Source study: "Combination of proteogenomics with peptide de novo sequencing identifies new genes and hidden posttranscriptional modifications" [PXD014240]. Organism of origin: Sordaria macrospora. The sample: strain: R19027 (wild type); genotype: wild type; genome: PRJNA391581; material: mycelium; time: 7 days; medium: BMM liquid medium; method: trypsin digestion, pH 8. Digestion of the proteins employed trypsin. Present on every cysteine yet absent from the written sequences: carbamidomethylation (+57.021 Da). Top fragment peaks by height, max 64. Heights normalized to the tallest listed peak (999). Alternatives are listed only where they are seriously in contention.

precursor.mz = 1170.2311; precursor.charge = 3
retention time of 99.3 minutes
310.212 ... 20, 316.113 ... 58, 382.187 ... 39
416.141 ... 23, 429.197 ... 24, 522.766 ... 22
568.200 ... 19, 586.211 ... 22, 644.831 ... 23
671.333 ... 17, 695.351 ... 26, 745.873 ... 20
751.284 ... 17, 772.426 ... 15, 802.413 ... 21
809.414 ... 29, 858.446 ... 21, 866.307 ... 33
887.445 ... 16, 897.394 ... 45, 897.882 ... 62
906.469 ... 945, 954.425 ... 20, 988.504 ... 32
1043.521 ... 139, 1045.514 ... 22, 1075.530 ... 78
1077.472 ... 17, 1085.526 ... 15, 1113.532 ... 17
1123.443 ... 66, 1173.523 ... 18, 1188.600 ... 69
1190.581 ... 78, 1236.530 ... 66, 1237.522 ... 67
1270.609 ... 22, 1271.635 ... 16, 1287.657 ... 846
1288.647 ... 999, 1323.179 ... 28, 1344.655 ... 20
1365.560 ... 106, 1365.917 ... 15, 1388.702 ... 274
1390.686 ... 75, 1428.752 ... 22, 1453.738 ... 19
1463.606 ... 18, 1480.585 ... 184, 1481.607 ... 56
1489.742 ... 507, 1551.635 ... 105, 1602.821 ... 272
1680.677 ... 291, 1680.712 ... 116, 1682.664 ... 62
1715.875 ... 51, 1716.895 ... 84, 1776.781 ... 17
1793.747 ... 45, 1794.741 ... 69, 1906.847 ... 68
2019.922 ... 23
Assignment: DGENSTFDKELEDAEIIITTPFHPGYLTAER (confident)
Mods: none | Chemical formula: C155H234N38O55 | Monoisotopic mass: 3507.6682 Da | Mass error: +0.9 ppm | Intensity explained: 68% | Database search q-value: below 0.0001 | Taxon: Sordaria macrospora | Neutral mass: 3507.671 Da
Peaks accounted for: 906.47 (y8); 1287.66 (y11); 1489.74 (y13); 1680.68 (b15); 1388.70 (y12); 1602.82 (y14); 1480.59 (b13); 1043.52 (y9); 1365.56 (b12); 1551.64 (b14); 1190.58 (y10); 1794.74 (b16 isotope); 1906.85 (b17); 1236.53 (b11); 1123.44 (b10); 316.11 (internal-EDA); 1715.88 (y15); 897.39 (b16++); 1793.75 (b16); 382.19 (internal-PFH); 866.31 (b8); 809.41 (y7); 429.20 (internal-LEDA); 416.14 (b4); 2019.92 (b18); 586.21 (b6-H2O); 1270.61 (y11-NH3); 858.45 (y15++); 1463.61 (b13-NH3); 751.28 (b7)